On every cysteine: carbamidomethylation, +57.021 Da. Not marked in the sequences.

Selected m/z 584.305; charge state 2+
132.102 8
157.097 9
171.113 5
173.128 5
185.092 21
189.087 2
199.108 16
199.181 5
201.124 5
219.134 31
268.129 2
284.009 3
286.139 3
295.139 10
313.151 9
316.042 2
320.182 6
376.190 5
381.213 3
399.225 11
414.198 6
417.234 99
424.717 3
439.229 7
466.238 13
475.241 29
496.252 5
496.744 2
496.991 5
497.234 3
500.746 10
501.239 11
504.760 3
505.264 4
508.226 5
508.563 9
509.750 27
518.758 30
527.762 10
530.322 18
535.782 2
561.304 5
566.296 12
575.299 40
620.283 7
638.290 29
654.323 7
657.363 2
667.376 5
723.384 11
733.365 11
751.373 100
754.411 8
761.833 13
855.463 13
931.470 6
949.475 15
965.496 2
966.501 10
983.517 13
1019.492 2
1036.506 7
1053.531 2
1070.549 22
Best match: PSQTSHLPTSL
Probability correct: 99%
Modified residues: none
Formula: C50H82N14O18
Theoretical neutral mass: 1166.5932 Da
Share of listed intensity explained: 83%
Protein match: Uncharacterized protein C19orf44 (C19orf44, Q9H6X5)
Identified fragments:
132.10: y1
157.10: a2
171.11: int. PT-CO
185.09: b2
189.09: int. TS
199.11: int. PT
201.12: y2-H2O
219.13: y2
268.13: int. PTS-H2O
286.14: int. PTS
295.14: b3-H2O
313.15: b3
320.18: y3
376.19: b7++
399.23: y4-H2O
414.20: b4
417.23: y4
424.72: b8++
439.23: int. TSHL
466.24: b9-H2O++
475.24: b9++
509.75: b10-H2O++
518.76: b10++
530.32: y5
535.78: y10++
575.30: precursor-H2O++
620.28: b6-H2O
638.29: b6
667.38: y6
723.38: a7
733.37: b7-H2O
751.37: b7
754.41: y7
855.46: y8
931.47: b9-H2O
949.48: b9
983.52: y9
1036.51: b10
1053.53: y10-NH3
1070.55: y10

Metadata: Taxon: Homo sapiens. Fragmentation = HCD.